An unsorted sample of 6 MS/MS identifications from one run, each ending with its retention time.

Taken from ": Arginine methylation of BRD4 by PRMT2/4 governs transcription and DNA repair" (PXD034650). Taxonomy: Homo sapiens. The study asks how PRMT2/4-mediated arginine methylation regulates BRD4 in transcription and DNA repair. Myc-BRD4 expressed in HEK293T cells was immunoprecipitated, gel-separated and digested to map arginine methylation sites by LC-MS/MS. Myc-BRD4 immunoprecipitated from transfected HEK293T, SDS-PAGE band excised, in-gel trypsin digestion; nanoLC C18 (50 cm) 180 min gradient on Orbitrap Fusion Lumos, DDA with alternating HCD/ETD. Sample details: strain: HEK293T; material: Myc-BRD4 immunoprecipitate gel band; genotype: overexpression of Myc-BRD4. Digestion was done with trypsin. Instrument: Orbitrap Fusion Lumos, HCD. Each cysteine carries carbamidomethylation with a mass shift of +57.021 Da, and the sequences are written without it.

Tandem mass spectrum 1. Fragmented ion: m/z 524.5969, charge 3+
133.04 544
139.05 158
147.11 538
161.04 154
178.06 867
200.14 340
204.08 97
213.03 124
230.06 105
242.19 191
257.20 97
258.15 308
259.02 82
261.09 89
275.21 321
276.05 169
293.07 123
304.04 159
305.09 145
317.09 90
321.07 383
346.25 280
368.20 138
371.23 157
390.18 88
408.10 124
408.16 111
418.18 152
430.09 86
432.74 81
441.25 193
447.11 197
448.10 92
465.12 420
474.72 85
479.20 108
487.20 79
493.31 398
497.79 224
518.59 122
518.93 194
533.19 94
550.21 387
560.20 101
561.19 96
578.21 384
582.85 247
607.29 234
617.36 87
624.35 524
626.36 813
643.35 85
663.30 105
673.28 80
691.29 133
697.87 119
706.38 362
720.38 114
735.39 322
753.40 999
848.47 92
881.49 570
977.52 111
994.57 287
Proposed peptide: CCSGILKEMFAKK
ID confidence: 99%
Ion assignments:
y1 147.11
y2 275.21
y3 346.25
y4 493.31
y5 624.35
y6 753.40
y7 881.49
y7 2+ 441.25
y8 994.57
y8 2+ 497.79
y10 2+ 582.85
y11 2+ 626.36
y12 2+ 706.38
b2 321.07
b3 408.10
b4 465.12
b5 578.21
b6 691.29
b8 2+ 474.72
y2-H2O 257.20
y6-H2O 735.39
y6-H2O 2+ 368.20
y7-NH3 2+ 432.74
y11-H2O 2+ 617.36
y12-NH3 2+ 697.87
b4-H2O 447.11
b5-H2O 560.20
b6-H2O 673.28
a1 133.04
a2 293.07
a5 550.21
a6 663.30
precursor-H2O 3+ 518.59
precursor-NH3 3+ 518.93
internal-AK 200.14
internal-LK 242.19
internal-KE 258.15
internal-EM 261.09
internal-CSG 305.09
internal-LKE 371.23
internal-EMF 408.16
internal-CSGI 418.18
internal-EMFA 479.20
Elution time: 52.7 minutes

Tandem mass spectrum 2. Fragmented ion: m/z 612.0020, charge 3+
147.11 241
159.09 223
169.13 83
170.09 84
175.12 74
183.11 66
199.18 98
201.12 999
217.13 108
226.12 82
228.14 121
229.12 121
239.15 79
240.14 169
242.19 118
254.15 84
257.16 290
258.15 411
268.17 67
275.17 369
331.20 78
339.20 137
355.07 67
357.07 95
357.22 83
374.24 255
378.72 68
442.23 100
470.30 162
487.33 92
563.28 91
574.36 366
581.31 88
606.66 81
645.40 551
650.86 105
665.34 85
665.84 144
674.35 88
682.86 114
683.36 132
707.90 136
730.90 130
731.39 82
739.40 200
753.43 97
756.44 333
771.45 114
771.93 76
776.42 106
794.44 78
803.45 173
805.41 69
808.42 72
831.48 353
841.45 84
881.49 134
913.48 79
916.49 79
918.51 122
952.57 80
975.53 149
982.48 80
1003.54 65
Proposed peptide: DLKIKNM[Oxidation]GSWASLVQK
ID confidence: 99%
Ion assignments:
y1 147.11
y2 275.17
y3 374.24
y4 487.33
y5 574.36
y6 645.40
y7 831.48
y8 918.51
y9 975.53
y12 2+ 682.86
y13 2+ 739.40
y14 2+ 803.45
b2 229.12
b3 357.22
b4 470.30
b8 916.49
b9 1003.54
b12 2+ 674.35
b13 2+ 730.90
y2-H2O 257.16
y2-NH3 258.15
y12-CH4SO 2+ 650.86
y14-CH4SO 2+ 771.45
y14-H2O 2+ 794.44
b3-H2O 339.20
b7-H2O 841.45
b12-H2O 2+ 665.34
b12-NH3 2+ 665.84
a2 201.12
internal-VQ 228.14
internal-LK 242.19
imm. W 159.09
Elution time: 62.5 minutes

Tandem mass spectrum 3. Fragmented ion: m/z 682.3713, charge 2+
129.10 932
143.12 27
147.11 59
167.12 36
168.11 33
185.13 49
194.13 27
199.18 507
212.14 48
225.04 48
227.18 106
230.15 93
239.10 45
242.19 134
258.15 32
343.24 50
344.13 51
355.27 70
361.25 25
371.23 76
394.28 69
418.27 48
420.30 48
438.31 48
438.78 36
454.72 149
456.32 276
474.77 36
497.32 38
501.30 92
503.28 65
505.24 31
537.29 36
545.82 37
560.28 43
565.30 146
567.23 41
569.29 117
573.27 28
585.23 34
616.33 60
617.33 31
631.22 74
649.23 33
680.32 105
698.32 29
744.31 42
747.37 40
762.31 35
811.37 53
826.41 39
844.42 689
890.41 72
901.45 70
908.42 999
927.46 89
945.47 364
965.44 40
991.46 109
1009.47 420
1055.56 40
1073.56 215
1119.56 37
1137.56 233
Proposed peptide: IIKTPMDM[Oxidation]GTIK
ID confidence: 99%
Ion assignments:
y1 147.11
y3 361.25
y4 418.27
y5 565.30
y7 811.37
y8 908.42
y8 2+ 454.72
y9 1009.47
y9 2+ 505.24
y10 1137.56
y10 2+ 569.29
b2 227.18
b3 355.27
b4 456.32
y1-H2O 129.10
y2-H2O 242.19
y3-H2O 343.24
y5-CH4SO 501.30
y6-CH4SO 616.33
y7-CH4SO 747.37
y8-CH4SO 844.42
y8-H2O 890.41
y9-CH4SO 945.47
y9-H2O 991.46
y10-CH4SO 1073.56
y10-H2O 1119.56
y10-CH4SO 2+ 537.29
y10-H2O 2+ 560.28
b4-H2O 438.31
a2 199.18
internal-KT-H2O 212.14
internal-KT 230.15
internal-PMD 344.13
internal-PMDM[Oxidation]GT 649.23
Elution time: 24.8 minutes

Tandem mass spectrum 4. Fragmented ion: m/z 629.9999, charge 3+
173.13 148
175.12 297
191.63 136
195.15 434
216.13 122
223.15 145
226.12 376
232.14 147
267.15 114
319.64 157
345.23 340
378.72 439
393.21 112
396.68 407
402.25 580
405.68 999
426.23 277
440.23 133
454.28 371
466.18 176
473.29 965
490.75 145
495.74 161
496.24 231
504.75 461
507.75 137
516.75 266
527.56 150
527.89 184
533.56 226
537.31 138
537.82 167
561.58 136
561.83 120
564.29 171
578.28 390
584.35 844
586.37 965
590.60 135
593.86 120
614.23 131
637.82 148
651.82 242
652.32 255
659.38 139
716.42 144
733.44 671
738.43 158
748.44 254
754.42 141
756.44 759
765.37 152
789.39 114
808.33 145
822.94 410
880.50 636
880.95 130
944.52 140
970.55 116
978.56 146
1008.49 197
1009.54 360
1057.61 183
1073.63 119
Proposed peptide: KDHRDNLEFFLAGIGR
ID confidence: 99%
Ion assignments:
y1 175.12
y2 232.14
y3 345.23
y4 402.25
y5 473.29
y6 586.37
y7 733.44
y8 880.50
y9 1009.54
y13 2+ 754.42
y14 2+ 822.94
b5 652.32
b7 2+ 440.23
b8 1008.49
b8 2+ 504.75
b9 2+ 578.28
b10 2+ 651.82
y7-NH3 716.42
b2-H2O 226.12
b8-H2O 2+ 495.74
b8-NH3 2+ 496.24
a2 216.13
Elution time: 90.4 minutes

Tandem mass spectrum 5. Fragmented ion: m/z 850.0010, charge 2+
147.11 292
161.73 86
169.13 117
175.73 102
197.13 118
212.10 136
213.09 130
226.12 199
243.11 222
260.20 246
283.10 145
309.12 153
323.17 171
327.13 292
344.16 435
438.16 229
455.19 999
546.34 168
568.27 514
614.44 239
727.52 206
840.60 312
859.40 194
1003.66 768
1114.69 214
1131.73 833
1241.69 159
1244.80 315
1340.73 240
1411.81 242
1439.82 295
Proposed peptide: [Gln->pyro-Glu]-QTNQLQYLLRVVLK
ID confidence: 99%
Ion assignments:
y1 147.11
y2 260.20
y5 614.44
y6 727.52
y7 840.60
y8 1003.66
y9 1131.73
y10 1244.80
b2 213.09
b3 327.13
b4 455.19
b5 568.27
b7 859.40
b11 1340.73
b12 1439.82
y9-NH3 1114.69
b3-H2O 309.12
b4-NH3 438.16
a12 1411.81
internal-NQ 243.11
internal-TNQ 344.16
internal-YLLR 546.34
Elution time: 169.9 minutes

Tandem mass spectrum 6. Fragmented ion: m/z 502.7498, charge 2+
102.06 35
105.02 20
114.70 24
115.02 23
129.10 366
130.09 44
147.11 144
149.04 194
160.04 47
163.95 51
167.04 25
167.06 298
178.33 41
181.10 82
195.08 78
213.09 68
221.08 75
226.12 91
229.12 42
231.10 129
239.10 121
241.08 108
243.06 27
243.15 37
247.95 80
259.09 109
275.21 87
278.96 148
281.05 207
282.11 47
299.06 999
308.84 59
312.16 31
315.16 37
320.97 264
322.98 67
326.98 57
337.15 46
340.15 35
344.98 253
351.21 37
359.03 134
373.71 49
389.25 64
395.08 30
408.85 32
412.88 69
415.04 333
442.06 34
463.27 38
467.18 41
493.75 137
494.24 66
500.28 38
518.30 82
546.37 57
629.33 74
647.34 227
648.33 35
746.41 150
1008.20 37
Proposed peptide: EEVEENKK
ID confidence: 99%
Ion assignments:
y1 147.11
y2 275.21
y3 389.25
y4 518.30
y5 647.34
y6 746.41
y6 2+ 373.71
b2 259.09
y1-H2O 129.10
y1-NH3 130.09
y4-H2O 500.28
y5-H2O 629.33
y5-H2O 2+ 315.16
b2-H2O 241.08
b3-H2O 340.15
a1 102.06
a2 231.10
precursor-H2O 2+ 493.75
precursor-NH3 2+ 494.24
Elution time: 4.1 minutes